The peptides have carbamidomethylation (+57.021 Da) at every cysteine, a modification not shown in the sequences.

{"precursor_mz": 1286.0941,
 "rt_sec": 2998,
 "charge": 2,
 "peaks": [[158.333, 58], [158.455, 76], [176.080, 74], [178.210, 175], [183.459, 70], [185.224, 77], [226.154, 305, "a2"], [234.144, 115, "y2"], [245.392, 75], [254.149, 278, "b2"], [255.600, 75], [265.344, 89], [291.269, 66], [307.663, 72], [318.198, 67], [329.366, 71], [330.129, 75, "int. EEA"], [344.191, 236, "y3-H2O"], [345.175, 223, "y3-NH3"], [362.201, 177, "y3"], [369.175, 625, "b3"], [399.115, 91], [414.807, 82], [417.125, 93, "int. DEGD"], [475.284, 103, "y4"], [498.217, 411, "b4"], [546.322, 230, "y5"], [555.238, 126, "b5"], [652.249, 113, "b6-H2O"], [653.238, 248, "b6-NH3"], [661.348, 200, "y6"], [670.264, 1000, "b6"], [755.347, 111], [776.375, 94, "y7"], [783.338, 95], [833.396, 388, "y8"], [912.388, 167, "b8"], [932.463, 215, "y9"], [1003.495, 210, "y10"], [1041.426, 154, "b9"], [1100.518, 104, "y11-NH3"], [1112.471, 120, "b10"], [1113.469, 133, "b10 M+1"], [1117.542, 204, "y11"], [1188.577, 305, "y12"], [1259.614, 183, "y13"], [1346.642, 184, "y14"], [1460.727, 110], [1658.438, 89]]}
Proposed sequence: (+26)-NLDEGDIEEALSAANAVGDDAIQSK [0.90]
Modifications: an acetaldehyde adduct on the N-terminus
Calculated mass: 2570.1984 Da
Cleavages seen: 21 of 24
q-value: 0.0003
From protein: Metalloprotease (Fjoh_4716, A5FAR0)
Protein positions: 217-241
Order not shown by the fragments: N1-L2, I7-E8, S24-K25

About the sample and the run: Sample: Flavobacterium johnsoniae UW101. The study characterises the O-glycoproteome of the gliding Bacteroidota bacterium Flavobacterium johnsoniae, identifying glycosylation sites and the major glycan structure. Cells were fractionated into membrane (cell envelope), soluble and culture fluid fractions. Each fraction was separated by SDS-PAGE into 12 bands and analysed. Sample details: strain: UW101; material: soluble fraction; extract: SDS-PAGE gel bands, trypsin digest. The sample was digested using trypsin. Data were collected on Orbitrap Fusion Lumos.